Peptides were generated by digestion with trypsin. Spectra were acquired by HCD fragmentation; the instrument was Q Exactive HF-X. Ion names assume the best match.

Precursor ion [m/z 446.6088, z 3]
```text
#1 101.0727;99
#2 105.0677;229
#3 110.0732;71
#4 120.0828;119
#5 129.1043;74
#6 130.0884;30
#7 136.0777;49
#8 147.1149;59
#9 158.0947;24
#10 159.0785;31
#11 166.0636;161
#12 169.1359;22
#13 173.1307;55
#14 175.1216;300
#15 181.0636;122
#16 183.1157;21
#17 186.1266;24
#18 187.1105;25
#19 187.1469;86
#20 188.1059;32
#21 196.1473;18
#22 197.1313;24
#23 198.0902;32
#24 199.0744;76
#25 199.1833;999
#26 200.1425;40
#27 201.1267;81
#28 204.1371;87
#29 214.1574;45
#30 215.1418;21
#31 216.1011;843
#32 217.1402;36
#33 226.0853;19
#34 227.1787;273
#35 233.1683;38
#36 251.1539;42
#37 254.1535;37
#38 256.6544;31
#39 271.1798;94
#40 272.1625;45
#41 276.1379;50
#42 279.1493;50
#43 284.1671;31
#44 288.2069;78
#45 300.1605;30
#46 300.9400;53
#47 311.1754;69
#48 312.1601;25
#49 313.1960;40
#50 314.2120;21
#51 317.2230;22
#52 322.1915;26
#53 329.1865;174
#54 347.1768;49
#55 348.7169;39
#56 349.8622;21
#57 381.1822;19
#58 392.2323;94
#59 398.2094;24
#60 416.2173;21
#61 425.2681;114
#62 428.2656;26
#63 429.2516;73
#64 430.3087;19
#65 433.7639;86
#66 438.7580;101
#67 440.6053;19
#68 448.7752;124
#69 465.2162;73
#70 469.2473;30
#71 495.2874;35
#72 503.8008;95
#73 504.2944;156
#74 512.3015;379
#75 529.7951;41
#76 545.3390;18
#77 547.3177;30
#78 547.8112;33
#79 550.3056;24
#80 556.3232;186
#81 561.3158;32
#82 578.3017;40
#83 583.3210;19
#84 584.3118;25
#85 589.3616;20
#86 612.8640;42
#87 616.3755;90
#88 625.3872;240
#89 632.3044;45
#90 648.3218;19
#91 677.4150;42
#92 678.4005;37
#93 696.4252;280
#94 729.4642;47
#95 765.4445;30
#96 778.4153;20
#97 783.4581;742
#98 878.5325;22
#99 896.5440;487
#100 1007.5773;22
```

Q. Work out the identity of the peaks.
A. 175.12 y1 +R, 288.21 y2 +I, 425.27 y3 +H, 512.30 y4 +S, 256.65 y4²⁺, 625.39 y5 +L, 313.20 y5²⁺, 696.43 y6 +A, 348.72 y6²⁺, 783.46 y7 +S, 392.23 y7²⁺, 896.54 y8 +L, 448.78 y8²⁺, 556.32 y10²⁺ +SQ, 612.86 y11²⁺ +L, 227.18 b2 +LL, 314.21 b3 +S, 158.09 y1-NH3, 271.18 y2-NH3, 765.44 y7-H2O, 878.53 y8-H2O, 1007.58 y9-NH3, 503.80 y9-H2O²⁺, 504.29 y9-NH3²⁺, 547.32 y10-H2O²⁺, 547.81 y10-NH3²⁺, 199.18 a2, 440.61 prec-H2O³⁺, 159.08 internal-SA, 173.13 internal-LS-CO, 183.12 internal-LS-H2O, 188.11 internal-SQ-CO, 198.09 internal-SQ-H2O, 201.13 internal-LS, 216.10 internal-SQ, 251.15 internal-HI, 254.15 internal-LSA-H2O, 272.16 internal-LSA, 311.18 internal-LSQ-H2O, 329.19 internal-LSQ, 416.22 internal-SQLS, 101.07 immonium Q, 110.07 immonium H

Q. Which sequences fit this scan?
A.
- LLSQLSALSHIR | near certain, 99%

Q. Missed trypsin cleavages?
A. No, none.

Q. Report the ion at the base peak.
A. At m/z 199.1833: a2, corresponding to the first 2 residues (LL), charge 1+, minus CO.

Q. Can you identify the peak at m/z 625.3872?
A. Peak at m/z 625.3872, assigned y5: the last 5 residues (LSHIR), charge 1+.

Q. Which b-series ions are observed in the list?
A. b2 and b3.